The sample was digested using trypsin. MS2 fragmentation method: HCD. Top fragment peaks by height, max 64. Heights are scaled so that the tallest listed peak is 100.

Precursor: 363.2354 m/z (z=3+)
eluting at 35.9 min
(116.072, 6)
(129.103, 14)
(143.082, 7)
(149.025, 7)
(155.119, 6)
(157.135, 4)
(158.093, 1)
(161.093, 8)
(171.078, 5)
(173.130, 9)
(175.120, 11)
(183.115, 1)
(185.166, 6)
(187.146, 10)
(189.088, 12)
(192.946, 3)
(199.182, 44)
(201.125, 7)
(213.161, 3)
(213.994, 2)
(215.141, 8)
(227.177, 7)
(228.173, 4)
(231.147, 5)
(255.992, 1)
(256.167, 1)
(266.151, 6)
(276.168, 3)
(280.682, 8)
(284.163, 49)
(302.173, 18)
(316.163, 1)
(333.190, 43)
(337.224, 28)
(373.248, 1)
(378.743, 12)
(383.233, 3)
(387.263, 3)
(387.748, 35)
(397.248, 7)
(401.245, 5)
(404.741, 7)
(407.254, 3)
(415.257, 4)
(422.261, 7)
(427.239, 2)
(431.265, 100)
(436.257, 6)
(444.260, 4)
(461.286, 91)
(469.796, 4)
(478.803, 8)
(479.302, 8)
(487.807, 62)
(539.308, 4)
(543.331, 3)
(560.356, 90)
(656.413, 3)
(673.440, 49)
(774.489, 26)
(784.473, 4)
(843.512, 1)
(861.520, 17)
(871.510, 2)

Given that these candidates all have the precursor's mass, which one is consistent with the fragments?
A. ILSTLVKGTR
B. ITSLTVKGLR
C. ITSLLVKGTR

Choice A, ILSTLVKGTR. Totals of matched b and y ions: 16 for A, 7 for B and 13 for C.

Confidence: 99%
Fragment matches:
m/z 431.265: y8^2
m/z 461.286: y4
m/z 560.356: y5
m/z 487.807: y9^2
m/z 673.440: y6
m/z 284.163: int LST-H2O
m/z 199.182: a2
m/z 333.190: y3
m/z 387.748: y7^2
m/z 337.224: y6^2
m/z 774.489: y7
m/z 302.173: int LST
m/z 861.520: y8
m/z 189.088: int ST
m/z 378.743: y7-H2O^2
m/z 175.120: y1
m/z 187.146: int TL-CO
m/z 173.130: int LS-CO
m/z 161.093: int ST-CO
m/z 215.141: int TL
m/z 280.682: y5^2
m/z 479.302: y9-H2O^2 M+1
m/z 478.803: y9-H2O^2
m/z 227.177: b2
m/z 422.261: y8-H2O^2
m/z 397.248: b4-H2O
m/z 201.125: int LS
m/z 185.166: int LV-CO
m/z 171.078: int ST-H2O
m/z 231.147: y4^2
m/z 401.245: int STLV
m/z 228.173: int VK
m/z 444.260: y4-NH3
m/z 415.257: b4
m/z 276.168: y2
m/z 213.161: int LV
m/z 543.331: y5-NH3
m/z 387.263: a4
m/z 656.413: y6-NH3
m/z 183.115: int LS-H2O
m/z 158.093: y1-NH3
m/z 316.163: y3-NH3
m/z 843.512: y8-H2O